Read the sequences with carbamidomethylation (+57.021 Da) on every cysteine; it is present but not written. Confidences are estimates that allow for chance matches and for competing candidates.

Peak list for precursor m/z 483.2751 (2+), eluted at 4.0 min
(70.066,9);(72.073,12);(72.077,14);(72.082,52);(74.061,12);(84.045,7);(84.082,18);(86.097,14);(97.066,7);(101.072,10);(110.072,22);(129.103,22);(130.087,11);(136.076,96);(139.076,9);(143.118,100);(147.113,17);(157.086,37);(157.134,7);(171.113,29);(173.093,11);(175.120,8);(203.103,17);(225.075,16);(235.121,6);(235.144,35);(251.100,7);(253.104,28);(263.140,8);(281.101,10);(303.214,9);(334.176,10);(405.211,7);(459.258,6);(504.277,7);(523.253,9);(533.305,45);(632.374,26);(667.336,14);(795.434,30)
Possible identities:
1) AVYVTERK [high, 99%]
Calculated mass: 964.5342 Da
Precursor error: +1.5 ppm
Explained intensity: 65%
From protein: Lipoprotein (NITMOv2_3711, A0A0K2GGL1)
Position in protein: 171-178
Taxon: Nitrospira moscoviensis
Precursor neutral mass: 964.536 Da
Identified fragments: immonium V (72.082), immonium T (74.061), immonium E-H2O (84.045), immonium K-NH3 (84.082), y(1)-H2O (129.103), y(1)-NH3 (130.087), immonium Y (136.076), a(2) (143.118), y(1) (147.113), b(2) (171.113), int VY-CO (235.144), int VY (263.140), y(2) (303.214), b(3) (334.176), y(4) (533.305), y(5) (632.374), y(6) (795.434)

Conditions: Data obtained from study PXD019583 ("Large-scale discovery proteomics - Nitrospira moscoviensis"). The sample originates from Nitrospira moscoviensis. Enzymatic digestion was performed using trypsin. Recorded on Q Exactive.